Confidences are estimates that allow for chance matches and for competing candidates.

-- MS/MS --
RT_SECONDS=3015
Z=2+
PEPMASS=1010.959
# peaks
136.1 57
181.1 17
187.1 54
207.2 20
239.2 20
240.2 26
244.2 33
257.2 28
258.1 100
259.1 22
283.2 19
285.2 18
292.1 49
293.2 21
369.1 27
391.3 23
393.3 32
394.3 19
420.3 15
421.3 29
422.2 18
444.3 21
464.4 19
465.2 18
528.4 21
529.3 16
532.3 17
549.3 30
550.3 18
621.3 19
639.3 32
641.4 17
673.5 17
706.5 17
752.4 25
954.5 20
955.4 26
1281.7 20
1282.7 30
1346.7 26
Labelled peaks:
244.2  y2+ +PK
391.3  y3+ +M[Oxidation]
528.4  y4+ +H
641.4  y5+ +I
187.1  b2+ +GE
258.1  b3+ +A
421.3  b4+ +Y
549.3  b5+ +Q
752.4  y6-H2O+
240.2  b3-H2O+
532.3  b5-NH3+
393.3  a4+
136.1  imm(Y)
Possible identities:
1. GEAYQQPGQYEEIHM[Oxidation]PK | confident
Modifications: oxidation on M15
Formula: C88H129N23O30S
Matched intensity: 44%
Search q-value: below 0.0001
Order not shown by the fragments: G1-E2, Q6-E12, P16-K17

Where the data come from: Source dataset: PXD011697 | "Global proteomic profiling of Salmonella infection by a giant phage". Sample from Salmonella phage SPN3US. Digestion enzyme: trypsin. Spectra were acquired on Orbitrap Fusion Lumos. Low-resolution MS/MS; allow 0.5 m/z on fragment masses.